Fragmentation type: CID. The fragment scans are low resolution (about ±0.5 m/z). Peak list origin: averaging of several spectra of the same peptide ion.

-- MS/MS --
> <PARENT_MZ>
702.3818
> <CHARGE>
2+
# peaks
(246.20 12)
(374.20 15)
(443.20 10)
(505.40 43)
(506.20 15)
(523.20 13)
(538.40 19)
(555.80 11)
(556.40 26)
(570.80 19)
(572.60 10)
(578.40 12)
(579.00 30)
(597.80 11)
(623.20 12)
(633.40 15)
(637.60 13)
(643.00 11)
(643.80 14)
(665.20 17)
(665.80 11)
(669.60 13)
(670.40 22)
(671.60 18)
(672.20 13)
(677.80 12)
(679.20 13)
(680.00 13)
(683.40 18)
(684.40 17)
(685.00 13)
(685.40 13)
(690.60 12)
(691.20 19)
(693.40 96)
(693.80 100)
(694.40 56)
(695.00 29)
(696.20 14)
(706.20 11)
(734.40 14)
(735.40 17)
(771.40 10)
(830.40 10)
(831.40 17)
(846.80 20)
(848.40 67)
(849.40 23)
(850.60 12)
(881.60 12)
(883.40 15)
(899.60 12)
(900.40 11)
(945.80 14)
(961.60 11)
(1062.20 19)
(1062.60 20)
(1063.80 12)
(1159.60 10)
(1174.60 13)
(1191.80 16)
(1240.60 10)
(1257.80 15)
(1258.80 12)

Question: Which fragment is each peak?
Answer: 693.80 = precursor-H2O^2, 848.40 = y_7, 505.40 = y_4, 556.40 = b_5, 849.40 = y_7+i, 670.40 = b_6, 1062.60 = y_9, 538.40 = b_5-H2O, 831.40 = y_7-NH3, 633.40 = y_5, 506.20 = y_4+i, 1257.80 = b_11, 374.20 = y_3, 734.40 = y_6, 1174.60 = y_10-NH3, 899.60 = b_8, 1258.80 = b_11+i, 246.20 = y_2, 881.60 = b_8-H2O, 961.60 = y_8, 771.40 = b_7, 443.20 = b_4

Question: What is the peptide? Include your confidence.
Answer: IVETLNTQMQVK
Match confidence: 99%
Other possibilities: none in contention

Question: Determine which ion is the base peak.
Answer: You are looking at precursor-H2O^2 at m/z 693.80, which corresponds to the whole peptide after loss of water.

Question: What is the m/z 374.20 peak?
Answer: The ion y_3 gives the peak at m/z 374.20; it corresponds to the last 3 residues (QVK), charge 1+.